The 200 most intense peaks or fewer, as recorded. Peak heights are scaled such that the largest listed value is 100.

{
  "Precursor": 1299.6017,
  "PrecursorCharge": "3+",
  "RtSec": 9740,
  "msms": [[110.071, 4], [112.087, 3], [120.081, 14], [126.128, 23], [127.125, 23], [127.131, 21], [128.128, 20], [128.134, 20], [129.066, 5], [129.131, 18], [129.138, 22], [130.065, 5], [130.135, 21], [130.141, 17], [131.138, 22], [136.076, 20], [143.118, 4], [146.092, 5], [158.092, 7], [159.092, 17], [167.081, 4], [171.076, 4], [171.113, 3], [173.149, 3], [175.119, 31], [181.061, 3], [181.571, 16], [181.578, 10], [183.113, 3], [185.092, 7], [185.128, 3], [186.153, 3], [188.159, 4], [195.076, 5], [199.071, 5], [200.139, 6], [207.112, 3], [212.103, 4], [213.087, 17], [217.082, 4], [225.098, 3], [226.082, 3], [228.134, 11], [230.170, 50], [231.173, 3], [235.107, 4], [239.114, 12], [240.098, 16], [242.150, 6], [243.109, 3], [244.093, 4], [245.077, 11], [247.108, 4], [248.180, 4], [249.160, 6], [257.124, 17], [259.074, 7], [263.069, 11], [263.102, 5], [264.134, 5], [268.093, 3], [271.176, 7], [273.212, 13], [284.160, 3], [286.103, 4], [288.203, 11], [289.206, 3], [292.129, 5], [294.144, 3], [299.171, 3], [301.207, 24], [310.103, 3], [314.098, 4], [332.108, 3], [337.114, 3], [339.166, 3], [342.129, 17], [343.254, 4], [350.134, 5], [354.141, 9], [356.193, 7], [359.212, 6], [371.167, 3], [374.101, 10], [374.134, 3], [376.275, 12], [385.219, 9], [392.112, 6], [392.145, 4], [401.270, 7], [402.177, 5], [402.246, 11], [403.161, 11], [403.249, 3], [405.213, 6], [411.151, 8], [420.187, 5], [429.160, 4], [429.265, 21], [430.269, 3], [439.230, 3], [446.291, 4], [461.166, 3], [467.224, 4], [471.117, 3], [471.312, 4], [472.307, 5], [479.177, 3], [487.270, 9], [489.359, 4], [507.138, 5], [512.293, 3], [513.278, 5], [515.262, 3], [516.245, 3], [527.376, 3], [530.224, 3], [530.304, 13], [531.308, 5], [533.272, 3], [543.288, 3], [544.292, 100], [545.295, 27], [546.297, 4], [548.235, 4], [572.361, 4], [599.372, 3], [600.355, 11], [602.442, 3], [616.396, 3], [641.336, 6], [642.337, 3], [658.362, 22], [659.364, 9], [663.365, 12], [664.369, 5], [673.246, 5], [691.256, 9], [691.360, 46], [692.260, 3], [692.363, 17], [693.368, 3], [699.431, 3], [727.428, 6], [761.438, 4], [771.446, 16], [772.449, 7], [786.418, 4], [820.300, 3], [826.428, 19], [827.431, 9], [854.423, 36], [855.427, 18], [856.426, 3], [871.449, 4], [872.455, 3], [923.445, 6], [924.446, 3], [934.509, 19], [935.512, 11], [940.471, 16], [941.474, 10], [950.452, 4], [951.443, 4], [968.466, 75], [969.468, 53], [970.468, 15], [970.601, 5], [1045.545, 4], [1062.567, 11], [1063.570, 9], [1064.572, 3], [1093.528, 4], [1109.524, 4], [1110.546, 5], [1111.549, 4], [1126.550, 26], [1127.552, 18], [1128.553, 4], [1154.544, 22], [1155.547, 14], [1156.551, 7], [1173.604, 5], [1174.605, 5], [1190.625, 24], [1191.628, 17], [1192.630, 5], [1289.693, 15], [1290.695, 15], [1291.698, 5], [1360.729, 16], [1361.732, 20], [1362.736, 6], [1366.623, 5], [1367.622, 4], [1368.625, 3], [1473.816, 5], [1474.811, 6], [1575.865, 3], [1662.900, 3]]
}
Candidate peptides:
- [+229.1629]-AQDFYNWPDESFDEM[+15.9949]DSTLAVQQYIQQNIR (confidence 0.99)
Monoisotopic mass: 3895.7838 Da
Precursor error: -0.1 ppm
Share of listed intensity explained: 81%
Bond coverage: 20 of 29
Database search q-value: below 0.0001
Protein: MOB-like protein phocein (Mob4, Q6PEB6)
Protein positions: 19-48
Protein's organism: Mus musculus
Residues whose order the peaks leave open: P8-D9, E10-T18
Fragment assignments:
ion	m/z
b3	544.292
b6	968.466
b6 isotope	969.468
tag ion	230.170
b4	691.360
b5	854.423
y1	175.119
b3 isotope	545.295
a7	1126.550
b1	301.207
y9	1190.625
tag reporter	126.128
tag reporter	127.125
tag reporter	129.138
b7	1154.544
tag reporter	131.138
y5	658.362
tag reporter	130.135
tag reporter	127.131
b2	429.265
imm. Y	136.076
y11 isotope	1361.732
tag reporter	128.128
tag reporter	128.134
y7	934.509
a5	826.428
a7 isotope	1127.552
tag reporter	129.131
b5 isotope	855.427
internal PD	213.087
imm. W	159.092
b4 isotope	692.363
y9 isotope	1191.628
internal QQ	257.124
internal PDE	342.129
tag reporter	130.141
a6	940.471
y11	1360.729
y6	771.446
y10 isotope	1290.695
b6 2nd isotope	970.468
y10	1289.693
b7 isotope	1155.547
imm. F	120.081
y4	530.304
a1	273.212
a4	663.365
internal VQ	228.134
y7 isotope	935.512
y3	402.246
y8	1062.567
internal M[+15.9949]D	263.069
y2	288.203
internal DE	245.077
internal DEM[+15.9949]-H2O	374.101
a6 isotope	941.474
internal PDESFD	691.256
y5 isotope	659.364
a5 isotope	827.431
y3-NH3	385.219
y8 isotope	1063.570
y1-NH3	158.092
internal PD-CO	185.092
internal VQQ	356.193
y6 isotope	772.449
b7 2nd isotope	1156.551
y2-NH3	271.176
a2	401.270
internal IQ	242.150
internal DEM[+15.9949]	392.112
y12 isotope	1474.811
y5-NH3	641.336
y11 2nd isotope	1362.736
internal VQ-CO	200.139
internal QYI	405.213
y4-NH3	513.278
a4 isotope	664.369
y9-NH3	1173.604
internal QY-CO	264.134
internal DEM[+15.9949]D	507.138
y12	1473.816
internal QQY	420.187
y10 2nd isotope	1291.698
internal DF	263.102
y9 2nd isotope	1192.630
internal ES-H2O	199.071
y9-NH3 isotope	1174.605
internal QY	292.129
y4 isotope	531.308
internal SFD	350.134
b9	1366.623
b9 isotope	1367.622
y8-NH3	1045.545
internal PDES	429.160
internal FDE	392.145
b6-NH3	951.443
internal DES-H2O	314.098
internal ES	217.082
a7 2nd isotope	1128.553
b6-H2O	950.452
internal QD	244.093
b3 2nd isotope	546.297
internal SF	235.107
internal AV-CO	143.118
tag ion isotope	231.173
internal QQN	371.167
y4-H2O	512.293
b2 isotope	430.269
b5 2nd isotope	856.426
y8 2nd isotope	1064.572
internal QN	243.109
internal AVQ	299.171
internal QQYI	533.272
internal SF-CO	207.112
y3 isotope	403.249
internal PDESFD isotope	692.260
internal DESF	479.177
internal LA	185.128
y5-NH3 isotope	642.337
internal DES	332.108
internal FDE-H2O	374.134
internal AV	171.113
b9 2nd isotope	1368.625
imm. R-NH3	112.087
y2 isotope	289.206
b4 2nd isotope	693.368

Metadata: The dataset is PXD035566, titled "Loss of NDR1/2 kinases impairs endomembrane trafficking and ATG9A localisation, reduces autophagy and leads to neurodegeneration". Taxon: Mus musculus. Sample details: strain: C57BL/6J background; material: hippocampus; time: postnatal day 20; extract: total proteome (phospho-enrichment flow-through), high-pH reversed-phase fraction; tmt mix: 5 control and 5 Ndr1/2 double knockout hippocampi; fraction: high-pH fraction 4. Digestion enzyme: trypsin. Instrument used: Orbitrap Eclipse. Fragmentation used: HCD.